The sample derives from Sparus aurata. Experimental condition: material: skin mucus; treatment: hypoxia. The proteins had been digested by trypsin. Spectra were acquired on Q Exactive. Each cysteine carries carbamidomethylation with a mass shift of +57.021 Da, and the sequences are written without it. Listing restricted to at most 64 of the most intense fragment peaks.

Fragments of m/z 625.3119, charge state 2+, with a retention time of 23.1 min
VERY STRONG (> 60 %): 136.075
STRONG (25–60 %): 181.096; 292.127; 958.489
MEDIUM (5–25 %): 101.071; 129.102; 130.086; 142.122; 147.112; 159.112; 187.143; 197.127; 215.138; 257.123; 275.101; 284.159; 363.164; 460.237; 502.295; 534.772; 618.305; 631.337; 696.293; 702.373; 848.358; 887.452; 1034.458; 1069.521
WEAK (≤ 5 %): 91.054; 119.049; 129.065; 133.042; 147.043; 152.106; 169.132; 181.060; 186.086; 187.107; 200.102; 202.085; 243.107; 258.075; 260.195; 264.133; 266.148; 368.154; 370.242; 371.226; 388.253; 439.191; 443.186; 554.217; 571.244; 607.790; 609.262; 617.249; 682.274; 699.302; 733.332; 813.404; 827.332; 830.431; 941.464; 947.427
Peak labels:
ion	m/z
y1 +K	147.11
y2 +I	260.20
y3 +Q	388.25
y4 +N	502.30
y5 +E	631.34
y6 +A	702.37
y7 +Q	830.43
y8 +G	887.45
y9 +A	958.49
b2 +YQ	292.13
b3 +A	363.16
y1-H2O	129.10
y1-NH3	130.09
y3-H2O	370.24
y3-NH3	371.23
y7-NH3	813.40
y9-NH3	941.46
y10-NH3	1069.52
y10-H2O^2+	534.77
b2-NH3	275.10
a2	264.13
internal AG	129.07
internal GQ	186.09
internal QA	200.10
internal NQ	243.11
internal QAG	257.12
internal QAEN	443.19
imm. Q	101.07
imm. Y	136.08
Proposed sequence: YQAGQAENQIK, secure, 99%
Modifications: none | Elemental formula: C53H84N16O19 | Error: -0.5 ppm | Share of listed intensity explained: 61% | Bond coverage: 9 of 10 | Protein: Tripartite motif containing 35-28 (trim35-28, A0A671WH86) | Location: 174-184 | Species: Sparus aurata | Neutral mass: 1248.609 Da
Likely co-fragmented peptide: ERDTDQSGCMSSSEMR [z=3] - y5 609.26, b5 617.25, y6 696.29, y7 827.33